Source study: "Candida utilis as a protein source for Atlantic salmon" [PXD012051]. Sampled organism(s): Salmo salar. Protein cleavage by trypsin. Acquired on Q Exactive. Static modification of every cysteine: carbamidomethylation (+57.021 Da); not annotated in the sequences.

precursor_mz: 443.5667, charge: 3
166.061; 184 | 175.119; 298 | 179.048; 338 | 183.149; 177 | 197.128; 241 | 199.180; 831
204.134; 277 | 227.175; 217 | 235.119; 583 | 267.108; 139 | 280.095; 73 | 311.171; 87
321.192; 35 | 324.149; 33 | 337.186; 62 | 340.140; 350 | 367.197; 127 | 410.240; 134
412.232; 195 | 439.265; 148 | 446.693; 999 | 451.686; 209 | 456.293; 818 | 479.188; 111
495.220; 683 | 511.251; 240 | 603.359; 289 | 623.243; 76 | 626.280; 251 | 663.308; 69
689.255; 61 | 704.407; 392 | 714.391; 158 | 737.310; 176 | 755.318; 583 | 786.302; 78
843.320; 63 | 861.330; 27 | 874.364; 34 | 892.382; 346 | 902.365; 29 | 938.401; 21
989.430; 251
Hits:
* IIIPHEDGSYGK: 0.99
Modifications: none | Molecular formula: C60H93N15O19 | Theoretical neutral mass: 1327.6772 Da | Bonds covered: 8 of 11 | Taxon: Salmo salar
Peak labels: {"y8++": 446.693, "a2": 199.180, "y9++": 495.220, "y7": 755.318, "int. PH": 235.119, "y8": 892.382, "y2": 204.134, "y6": 626.280, "y9": 989.430, "y5": 511.251, "b2": 227.175, "y7-H2O": 737.310, "int. HE": 267.108, "y3": 367.197, "int. PHED": 479.188, "int. PHEDGS": 623.243, "y8-H2O": 874.364}